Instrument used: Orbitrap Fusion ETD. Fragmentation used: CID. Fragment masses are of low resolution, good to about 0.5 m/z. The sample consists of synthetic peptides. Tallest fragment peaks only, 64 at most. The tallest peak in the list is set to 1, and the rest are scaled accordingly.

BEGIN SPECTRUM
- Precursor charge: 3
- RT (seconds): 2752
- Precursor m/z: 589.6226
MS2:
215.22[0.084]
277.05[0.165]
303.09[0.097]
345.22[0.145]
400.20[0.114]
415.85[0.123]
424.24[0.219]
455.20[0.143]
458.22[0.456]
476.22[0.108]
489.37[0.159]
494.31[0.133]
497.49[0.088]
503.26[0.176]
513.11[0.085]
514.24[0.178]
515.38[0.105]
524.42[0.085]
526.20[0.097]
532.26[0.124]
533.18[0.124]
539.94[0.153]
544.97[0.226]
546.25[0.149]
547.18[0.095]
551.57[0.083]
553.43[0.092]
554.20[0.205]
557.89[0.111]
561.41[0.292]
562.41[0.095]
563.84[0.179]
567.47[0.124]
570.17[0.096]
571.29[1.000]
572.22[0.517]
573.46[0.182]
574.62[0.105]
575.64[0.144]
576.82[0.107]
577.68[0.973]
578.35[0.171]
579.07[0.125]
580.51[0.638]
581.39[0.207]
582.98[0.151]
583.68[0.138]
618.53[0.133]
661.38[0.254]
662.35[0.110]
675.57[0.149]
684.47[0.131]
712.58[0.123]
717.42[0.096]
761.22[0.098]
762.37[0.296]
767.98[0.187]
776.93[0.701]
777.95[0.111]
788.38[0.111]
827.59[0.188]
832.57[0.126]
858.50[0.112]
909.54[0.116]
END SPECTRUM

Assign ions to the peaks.
y2 +HF (303.09), y3 +P (400.20), y4 +N (514.24), y5 +F (661.38), y6 +T (762.37), y7 +F (909.54), y7++ (455.20), y12++ (776.93), y13++ +T (827.59), b2 +LT (215.22), b7 (858.50), b8++ +F (503.26), b11++ +TFN (684.47), y5 isotope (662.35)

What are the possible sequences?
LTTEHLYFTFNPHF (0.99)

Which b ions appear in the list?
b2, b7, b8 and b11.

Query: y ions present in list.
y2, y3, y4, y5, y6, y7, y12 and y13.

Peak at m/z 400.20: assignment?
The ion observed at m/z 400.20 is y3. It represents the last 3 residues (PHF), charge 1+.